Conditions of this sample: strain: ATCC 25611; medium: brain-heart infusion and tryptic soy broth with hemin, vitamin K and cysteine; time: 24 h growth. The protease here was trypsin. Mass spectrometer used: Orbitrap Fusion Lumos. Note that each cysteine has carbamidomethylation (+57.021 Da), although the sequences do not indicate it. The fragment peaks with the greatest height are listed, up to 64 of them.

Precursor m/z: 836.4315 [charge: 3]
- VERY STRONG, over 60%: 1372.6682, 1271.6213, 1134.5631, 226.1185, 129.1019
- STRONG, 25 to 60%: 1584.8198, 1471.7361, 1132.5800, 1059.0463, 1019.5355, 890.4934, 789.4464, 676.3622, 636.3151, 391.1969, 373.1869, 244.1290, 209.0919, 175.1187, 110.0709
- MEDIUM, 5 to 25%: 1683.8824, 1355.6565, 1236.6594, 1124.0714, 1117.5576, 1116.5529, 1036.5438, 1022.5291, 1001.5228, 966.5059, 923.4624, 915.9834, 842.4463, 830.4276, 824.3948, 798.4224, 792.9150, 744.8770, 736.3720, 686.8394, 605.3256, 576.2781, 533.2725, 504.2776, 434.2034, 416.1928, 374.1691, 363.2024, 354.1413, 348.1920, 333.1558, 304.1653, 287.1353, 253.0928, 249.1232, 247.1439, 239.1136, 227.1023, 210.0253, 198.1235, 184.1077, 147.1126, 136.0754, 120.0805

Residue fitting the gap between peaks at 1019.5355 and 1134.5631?
They sit 115.0276 apart, and that matches aspartate (D) (residue mass 115.0269).

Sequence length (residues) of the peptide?
The peptide is 22 residues long.

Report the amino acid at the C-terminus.
R (arginine).

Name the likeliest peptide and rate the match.
DKFGQTFVIVTHDETLATLTDR
Posterior probability: 0.99

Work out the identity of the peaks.
imm(H) 110.0709 | imm(F) 120.0805 | y1 175.1187 | b2-H2O 226.1185 | b2-NH3 227.1023 | int TH 239.1136 | b2 244.1290 | int FV 247.1439 | int TF 249.1232 | int HD 253.0928 | int GQT 287.1353 | int FGQ 333.1558 | int TFV 348.1920 | int THD 354.1413 | a3 363.2024 | b3-H2O 373.1869 | b3-NH3 374.1691 | b3 391.1969 | int FGQT 434.2034 | y4 504.2776 | b5 576.2781 | y5 605.3256 | y11++ 636.3151 | y6 676.3622 | y12++ 686.8394 | y13++ 736.3720 | b13++ 744.8770 | y7 789.4464 | y14++ 792.9150 | b7 824.3948 | prec-H2O+++ 830.4276 | y15++ 842.4463 | y8 890.4934 | y16++ 915.9834 | b8 923.4624 | y17++ 966.5059 | y9-H2O 1001.5228 | y9 1019.5355 | b9 1036.5438 | b19++ 1059.0463 | y10-H2O 1116.5529 | y10-H2O iso1 1117.5576 | y20-NH3++ 1124.0714 | y20++ 1132.5800 | y10 1134.5631 | b11 1236.6594 | y11 1271.6213 | y12 1372.6682 | y13 1471.7361 | y14 1584.8198 | y15 1683.8824

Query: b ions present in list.
b2, b3, b5, b7, b8, b9, b11, b13 and b19.

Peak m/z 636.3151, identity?
m/z 636.3151 corresponds to y11++, i.e. the last 11 residues (HDETLATLTDR), charge 2+.